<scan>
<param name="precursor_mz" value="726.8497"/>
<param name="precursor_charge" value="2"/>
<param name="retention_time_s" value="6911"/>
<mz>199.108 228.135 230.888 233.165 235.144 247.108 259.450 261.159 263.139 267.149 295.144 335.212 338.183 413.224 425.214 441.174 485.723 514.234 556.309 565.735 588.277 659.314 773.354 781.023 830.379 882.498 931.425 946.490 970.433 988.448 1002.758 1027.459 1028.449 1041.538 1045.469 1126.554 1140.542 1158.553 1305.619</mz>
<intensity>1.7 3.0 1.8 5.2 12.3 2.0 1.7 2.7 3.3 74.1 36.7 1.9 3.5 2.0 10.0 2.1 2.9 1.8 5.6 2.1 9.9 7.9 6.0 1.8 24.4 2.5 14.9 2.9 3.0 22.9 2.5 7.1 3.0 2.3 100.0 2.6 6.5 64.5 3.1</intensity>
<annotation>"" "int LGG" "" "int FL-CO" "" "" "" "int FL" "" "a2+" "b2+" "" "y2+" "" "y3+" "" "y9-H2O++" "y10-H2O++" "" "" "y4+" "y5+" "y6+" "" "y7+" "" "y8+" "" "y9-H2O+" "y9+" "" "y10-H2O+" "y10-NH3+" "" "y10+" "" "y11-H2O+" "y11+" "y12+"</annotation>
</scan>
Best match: FFLGGTGNAYSYR (very strong)
Calculated mass: 1451.6834 Da
Precursor mass error: +1.0 ppm
Share of listed intensity explained: 89%
Protein: PNPLA domain-containing protein (CT1556, Q8KC70)
Protein positions: 749-761
Taxon: Chlorobaculum tepidum

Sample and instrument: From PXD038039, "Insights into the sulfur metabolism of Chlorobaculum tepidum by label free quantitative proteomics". Taxonomy: Chlorobaculum tepidum TLS. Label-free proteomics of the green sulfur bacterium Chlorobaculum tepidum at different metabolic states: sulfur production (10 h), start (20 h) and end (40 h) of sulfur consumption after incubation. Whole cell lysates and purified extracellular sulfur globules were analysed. Conditions of this sample: material: whole cell lysate; time: 40 hours post incubation. The protein sample was treated with trypsin for digestion. Precursor fragmentation: HCD.